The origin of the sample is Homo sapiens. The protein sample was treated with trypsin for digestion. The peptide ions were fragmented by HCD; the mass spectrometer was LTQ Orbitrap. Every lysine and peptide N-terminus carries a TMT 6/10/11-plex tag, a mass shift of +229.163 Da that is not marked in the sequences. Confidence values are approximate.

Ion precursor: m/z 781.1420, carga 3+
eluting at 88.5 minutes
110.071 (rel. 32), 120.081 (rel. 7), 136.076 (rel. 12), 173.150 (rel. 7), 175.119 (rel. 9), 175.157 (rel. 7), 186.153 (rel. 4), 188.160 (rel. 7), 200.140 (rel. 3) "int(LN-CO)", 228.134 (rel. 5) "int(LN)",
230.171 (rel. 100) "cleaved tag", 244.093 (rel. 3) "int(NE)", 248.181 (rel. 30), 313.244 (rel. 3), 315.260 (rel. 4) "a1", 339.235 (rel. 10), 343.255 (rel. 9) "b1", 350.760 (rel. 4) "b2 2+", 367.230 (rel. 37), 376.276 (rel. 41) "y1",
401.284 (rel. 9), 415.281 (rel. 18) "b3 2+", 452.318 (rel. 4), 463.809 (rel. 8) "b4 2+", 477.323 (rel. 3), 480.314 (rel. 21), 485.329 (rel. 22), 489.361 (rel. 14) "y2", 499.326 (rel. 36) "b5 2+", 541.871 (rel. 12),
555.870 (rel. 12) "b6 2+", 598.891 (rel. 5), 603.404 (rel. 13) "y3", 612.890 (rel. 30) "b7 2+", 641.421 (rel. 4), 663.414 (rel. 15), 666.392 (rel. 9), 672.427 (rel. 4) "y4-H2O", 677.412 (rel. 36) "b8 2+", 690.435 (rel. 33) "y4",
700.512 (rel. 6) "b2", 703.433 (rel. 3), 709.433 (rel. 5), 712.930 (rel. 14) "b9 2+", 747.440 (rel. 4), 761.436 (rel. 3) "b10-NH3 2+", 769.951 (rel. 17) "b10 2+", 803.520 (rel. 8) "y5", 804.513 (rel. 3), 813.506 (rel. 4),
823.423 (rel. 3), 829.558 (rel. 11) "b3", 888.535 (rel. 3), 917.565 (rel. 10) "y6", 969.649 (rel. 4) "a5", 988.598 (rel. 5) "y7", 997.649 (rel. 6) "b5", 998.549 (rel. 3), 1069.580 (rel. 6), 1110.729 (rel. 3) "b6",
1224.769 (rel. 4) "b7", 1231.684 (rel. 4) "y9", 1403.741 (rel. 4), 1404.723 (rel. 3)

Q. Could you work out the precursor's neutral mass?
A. Take the m/z, subtract 1.00728, multiply what remains by 3, and you get 2340.404 Da.

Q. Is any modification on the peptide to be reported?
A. No reportable modification.

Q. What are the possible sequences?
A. {"LKEPALNEANLSNLK": "secure"}

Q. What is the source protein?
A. Proteasome activator complex subunit 1 (PSME1, Q06323), residues 44 to 58.

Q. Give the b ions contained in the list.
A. b1, b2, b3, b4, b5, b6, b7, b8, b9 and b10.

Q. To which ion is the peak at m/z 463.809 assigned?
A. m/z 463.809 is labelled b4 2+, which refers to the first 4 residues (LKEP), charge 2+.